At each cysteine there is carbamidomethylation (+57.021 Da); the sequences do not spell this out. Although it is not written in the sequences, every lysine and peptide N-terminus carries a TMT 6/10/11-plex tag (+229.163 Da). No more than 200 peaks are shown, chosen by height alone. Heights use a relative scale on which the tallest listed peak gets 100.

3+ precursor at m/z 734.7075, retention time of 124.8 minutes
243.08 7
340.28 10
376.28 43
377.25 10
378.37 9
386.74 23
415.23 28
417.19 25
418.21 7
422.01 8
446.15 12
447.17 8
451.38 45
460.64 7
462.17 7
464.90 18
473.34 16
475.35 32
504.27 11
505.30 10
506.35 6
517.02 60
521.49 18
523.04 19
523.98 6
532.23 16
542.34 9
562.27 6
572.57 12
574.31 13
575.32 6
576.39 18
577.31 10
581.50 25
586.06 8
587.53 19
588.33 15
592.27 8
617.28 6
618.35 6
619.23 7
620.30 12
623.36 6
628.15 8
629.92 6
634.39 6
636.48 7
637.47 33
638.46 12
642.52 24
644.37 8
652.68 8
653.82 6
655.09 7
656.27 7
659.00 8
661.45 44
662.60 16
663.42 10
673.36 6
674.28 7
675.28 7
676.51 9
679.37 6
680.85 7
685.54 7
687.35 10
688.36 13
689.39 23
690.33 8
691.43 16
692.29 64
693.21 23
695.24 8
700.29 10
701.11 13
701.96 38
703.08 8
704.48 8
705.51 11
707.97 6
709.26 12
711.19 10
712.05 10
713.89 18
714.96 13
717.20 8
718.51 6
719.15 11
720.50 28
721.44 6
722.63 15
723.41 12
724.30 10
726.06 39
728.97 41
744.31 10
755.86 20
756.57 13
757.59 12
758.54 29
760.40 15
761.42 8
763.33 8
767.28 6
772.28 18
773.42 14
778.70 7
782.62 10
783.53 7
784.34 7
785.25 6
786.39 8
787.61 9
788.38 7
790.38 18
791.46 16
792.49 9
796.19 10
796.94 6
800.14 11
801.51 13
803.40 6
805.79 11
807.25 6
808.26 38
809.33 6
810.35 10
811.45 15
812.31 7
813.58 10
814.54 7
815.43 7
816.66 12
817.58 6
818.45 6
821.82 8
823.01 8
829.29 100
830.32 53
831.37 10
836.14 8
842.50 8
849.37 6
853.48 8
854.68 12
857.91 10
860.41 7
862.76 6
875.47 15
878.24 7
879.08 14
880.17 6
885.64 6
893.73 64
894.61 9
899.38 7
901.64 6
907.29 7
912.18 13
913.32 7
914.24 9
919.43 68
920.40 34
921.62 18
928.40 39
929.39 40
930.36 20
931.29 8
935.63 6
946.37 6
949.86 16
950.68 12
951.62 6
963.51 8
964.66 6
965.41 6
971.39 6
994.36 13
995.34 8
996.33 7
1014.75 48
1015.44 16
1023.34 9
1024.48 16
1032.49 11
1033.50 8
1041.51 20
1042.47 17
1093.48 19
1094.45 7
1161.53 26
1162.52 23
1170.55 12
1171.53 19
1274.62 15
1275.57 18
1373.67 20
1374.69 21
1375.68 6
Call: MTNLTELELVHCDLER 99%
Precursor error: -0.8 ppm
Bond coverage: 12 of 15
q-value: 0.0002
Measured neutral mass: 2201.101 Da
Annotation: y6 = 829.29, b6 = 919.43, b13^2 = 893.73, y5 = 692.29, y6 iso1 = 830.32, b15^2 = 1014.75, p-H2O^3 = 728.97, y7 = 928.40, b6 iso1 = 920.40, b8 = 1161.53, b8^2 = 581.50, y3 = 417.19, y10^2 = 642.52, y5 iso1 = 693.21, b8 iso1 = 1162.52, b4 = 689.39, b10 iso1 = 1374.69, y8 = 1041.51, b11^2 = 755.86, b10 = 1373.67, y8^2 = 521.49, b5 = 790.38, y8 iso1 = 1042.47, b7-NH3 = 1015.44, y4 = 532.23, b9 = 1274.62, y9 = 1170.55, b7 = 1032.49, b10^2 = 687.35, b12^2 = 836.14, b4 iso1 = 690.33, b7 iso1 = 1033.50, y3 iso1 = 418.21, y5-NH3 = 675.28, y5-H2O = 674.28, b2 = 462.17

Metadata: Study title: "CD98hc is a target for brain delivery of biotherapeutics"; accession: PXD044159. The sample analysed here came from Homo sapiens. Digest: trypsin. Spectra from Orbitrap Fusion, fragmentation method CID. Fragment masses are of low resolution, good to about 0.5 m/z.